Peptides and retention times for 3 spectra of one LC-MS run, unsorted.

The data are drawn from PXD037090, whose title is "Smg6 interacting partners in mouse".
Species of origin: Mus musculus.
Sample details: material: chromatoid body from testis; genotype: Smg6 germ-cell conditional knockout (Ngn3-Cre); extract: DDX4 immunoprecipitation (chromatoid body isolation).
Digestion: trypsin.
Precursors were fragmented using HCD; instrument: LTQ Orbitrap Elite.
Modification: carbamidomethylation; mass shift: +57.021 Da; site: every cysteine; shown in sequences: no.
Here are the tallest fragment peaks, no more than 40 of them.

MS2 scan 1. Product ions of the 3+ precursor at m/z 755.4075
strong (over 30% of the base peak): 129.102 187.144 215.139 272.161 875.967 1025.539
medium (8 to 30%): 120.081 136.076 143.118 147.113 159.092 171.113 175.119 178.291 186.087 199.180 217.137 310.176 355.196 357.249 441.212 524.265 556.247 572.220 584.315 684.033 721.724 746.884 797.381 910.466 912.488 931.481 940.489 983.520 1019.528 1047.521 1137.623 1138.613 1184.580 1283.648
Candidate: TLGIEPEKLVHHILQDMYK
How sure: 99%
Not ruled out: none in contention
Peak labels: [(147.113, "y1"), (310.176, "y2"), (441.212, "y3"), (556.247, "y4"), (797.381, "y6"), (910.466, "y7"), (1047.521, "y8"), (524.265, "y8(2+)"), (1184.580, "y9"), (1283.648, "y10"), (875.967, "y14(2+)"), (940.489, "y15(2+)"), (1025.539, "y17(2+)"), (684.033, "y17(3+)"), (721.724, "y18(3+)"), (215.139, "b2"), (272.161, "b3"), (912.488, "b16(2+)"), (129.102, "y1-H2O"), (931.481, "y15-H2O(2+)"), (187.144, "a2"), (143.118, "internal LG-CO"), (171.113, "internal LG"), (355.196, "internal PEK"), (136.076, "Imm-Y")]
Eluted at 28.6 min

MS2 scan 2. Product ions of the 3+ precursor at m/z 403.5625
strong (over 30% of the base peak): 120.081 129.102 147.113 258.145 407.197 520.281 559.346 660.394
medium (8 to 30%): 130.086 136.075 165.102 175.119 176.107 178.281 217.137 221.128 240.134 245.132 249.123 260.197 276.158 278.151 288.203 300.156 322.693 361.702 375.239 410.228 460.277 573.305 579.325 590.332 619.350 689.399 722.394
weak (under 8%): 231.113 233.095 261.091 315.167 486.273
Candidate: FKVSQVIMEK
How sure: 99%
Not ruled out: none in contention
Peak labels: [(147.113, "y1"), (276.158, "y2"), (407.197, "y3"), (520.281, "y4"), (619.350, "y5"), (375.239, "b3"), (590.332, "b5"), (689.399, "b6"), (129.102, "y1-H2O"), (130.086, "y1-NH3"), (258.145, "y2-H2O"), (573.305, "b5-NH3"), (217.137, "internal IM-CO"), (233.095, "internal ME-CO"), (245.132, "internal IM"), (261.091, "internal ME"), (315.167, "internal VSQ"), (120.081, "Imm-F")]
Eluted at 15.6 min

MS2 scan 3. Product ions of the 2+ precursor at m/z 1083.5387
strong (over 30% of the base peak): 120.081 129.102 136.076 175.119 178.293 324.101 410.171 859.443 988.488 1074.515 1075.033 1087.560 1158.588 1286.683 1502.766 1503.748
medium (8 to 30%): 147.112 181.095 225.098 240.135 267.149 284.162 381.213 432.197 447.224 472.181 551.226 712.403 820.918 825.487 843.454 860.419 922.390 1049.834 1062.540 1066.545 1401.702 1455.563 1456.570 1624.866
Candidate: YCINLTDKAVEAALTACPR
How sure: 99%
Not ruled out: none in contention
Peak labels: [(175.119, "y1"), (432.197, "y3"), (859.443, "y8"), (988.488, "y9"), (1087.560, "y10"), (1158.588, "y11"), (1286.683, "y12"), (1401.702, "y13"), (1502.766, "y14"), (324.101, "b2"), (551.226, "b4"), (1074.515, "precursor-H2O(2+)"), (1075.033, "precursor-NH3(2+)"), (136.076, "Imm-Y")]
Eluted at 24.4 min